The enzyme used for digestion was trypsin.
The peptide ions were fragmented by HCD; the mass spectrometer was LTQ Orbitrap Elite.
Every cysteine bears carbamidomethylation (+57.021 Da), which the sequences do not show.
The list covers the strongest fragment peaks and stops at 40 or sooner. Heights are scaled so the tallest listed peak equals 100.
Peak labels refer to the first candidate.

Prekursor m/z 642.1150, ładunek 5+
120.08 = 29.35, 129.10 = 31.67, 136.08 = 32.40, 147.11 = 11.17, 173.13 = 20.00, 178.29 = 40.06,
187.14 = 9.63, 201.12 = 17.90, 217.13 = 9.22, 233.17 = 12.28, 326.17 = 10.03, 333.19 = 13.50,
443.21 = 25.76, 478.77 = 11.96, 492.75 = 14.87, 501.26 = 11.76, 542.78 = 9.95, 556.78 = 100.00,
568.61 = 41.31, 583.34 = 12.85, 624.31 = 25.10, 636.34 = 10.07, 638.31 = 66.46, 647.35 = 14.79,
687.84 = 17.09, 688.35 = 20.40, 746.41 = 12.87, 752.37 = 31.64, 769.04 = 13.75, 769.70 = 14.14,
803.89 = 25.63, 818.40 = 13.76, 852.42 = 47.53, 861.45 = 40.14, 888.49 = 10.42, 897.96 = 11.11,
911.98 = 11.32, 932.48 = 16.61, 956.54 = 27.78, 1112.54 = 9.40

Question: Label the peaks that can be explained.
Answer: 147.11 y1 +K | 333.19 y2 +W | 647.35 y5 +GKE | 746.41 y6 +V | 861.45 y7 +D | 932.48 y8 +A | 624.31 y11^2+ +DSI | 803.89 y14^2+ +PFD | 852.42 y15^2+ +P | 568.61 y15^3+ | 443.21 b7^2+ | 492.75 b8^2+ +V | 1112.54 b9 +Q | 556.78 b9^2+ | 638.31 b10^2+ +Y | 687.84 b11^2+ +V | 752.37 b12^2+ +E | 129.10 y1-H2O | 173.13 internal SI-CO | 201.12 internal SI | 326.17 internal VEP | 120.08 imm F | 136.08 imm Y | 688.35 b11^2+ isotope

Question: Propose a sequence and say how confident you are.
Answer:
#1 LRESFHDVQYVEPPFDDSIADVGKEWK | confident, 99%